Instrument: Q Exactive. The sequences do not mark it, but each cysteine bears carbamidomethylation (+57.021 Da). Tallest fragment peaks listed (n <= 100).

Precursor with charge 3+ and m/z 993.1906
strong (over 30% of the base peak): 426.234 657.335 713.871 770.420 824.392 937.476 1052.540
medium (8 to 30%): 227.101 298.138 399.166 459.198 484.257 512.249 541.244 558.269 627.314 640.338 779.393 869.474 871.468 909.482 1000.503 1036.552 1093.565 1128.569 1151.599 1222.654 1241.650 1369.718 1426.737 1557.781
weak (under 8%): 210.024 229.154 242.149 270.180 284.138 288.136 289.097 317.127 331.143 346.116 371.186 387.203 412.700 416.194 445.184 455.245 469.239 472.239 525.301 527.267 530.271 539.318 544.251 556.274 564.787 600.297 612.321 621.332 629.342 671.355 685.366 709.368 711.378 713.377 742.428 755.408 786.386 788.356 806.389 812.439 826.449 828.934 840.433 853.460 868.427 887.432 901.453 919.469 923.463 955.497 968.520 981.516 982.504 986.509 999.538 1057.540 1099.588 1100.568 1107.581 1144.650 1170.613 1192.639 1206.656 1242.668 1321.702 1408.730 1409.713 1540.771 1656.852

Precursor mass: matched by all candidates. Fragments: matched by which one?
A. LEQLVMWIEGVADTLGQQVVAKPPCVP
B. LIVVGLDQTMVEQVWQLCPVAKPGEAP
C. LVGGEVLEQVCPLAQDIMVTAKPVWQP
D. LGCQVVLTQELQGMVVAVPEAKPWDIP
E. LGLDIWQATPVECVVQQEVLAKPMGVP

The answer is D, LGCQVVLTQELQGMVVAVPEAKPWDIP. Per candidate, the matched b and y ions number 6 for A, 2 for B, 1 for C, 23 for D and 2 for E.

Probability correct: 99%
Peaks accounted for: 227.101 = internal PE, 229.154 = y(2), 242.149 = internal LQ, 270.180 = internal VVA, 284.138 = internal PW, 288.136 = internal GMV, 289.097 = internal CQ, 298.138 = internal PEA, 317.127 = internal QGM, 331.143 = b(3), 346.116 = internal GCQ, 371.186 = internal QEL, 387.203 = internal GMVV, 399.166 = internal PWD, 416.194 = internal QGMV, 426.234 = internal PEAK, 445.184 = internal GCQV, 459.198 = b(4), 469.239 = y(8)-H2O^2, 472.239 = internal LTQE, 512.249 = y(4)-H2O, 527.267 = internal KPWD, 530.271 = y(4), 541.244 = b(5)-NH3, 558.269 = b(5), 627.314 = y(5), 629.342 = a(6), 657.335 = b(6), 709.368 = internal PEAKPW, 742.428 = a(7), 755.408 = y(6), 770.420 = b(7), 826.449 = y(7), 853.460 = b(8)-H2O, 871.468 = b(8), 937.476 = y(8)-H2O, 955.497 = y(8), 981.516 = b(9)-H2O, 982.504 = b(9)-NH3, 999.538 = b(9), 1052.540 = y(9), 1100.568 = a(10), 1128.569 = b(10), 1151.599 = y(10), 1222.654 = y(11), 1241.650 = b(11), 1242.668 = b(11) M+1, 1321.702 = y(12), 1369.718 = b(12), 1408.730 = b(13)-H2O, 1409.713 = b(13)-NH3, 1426.737 = b(13), 1540.771 = b(14)-NH3, 1557.781 = b(14), 1656.852 = b(15)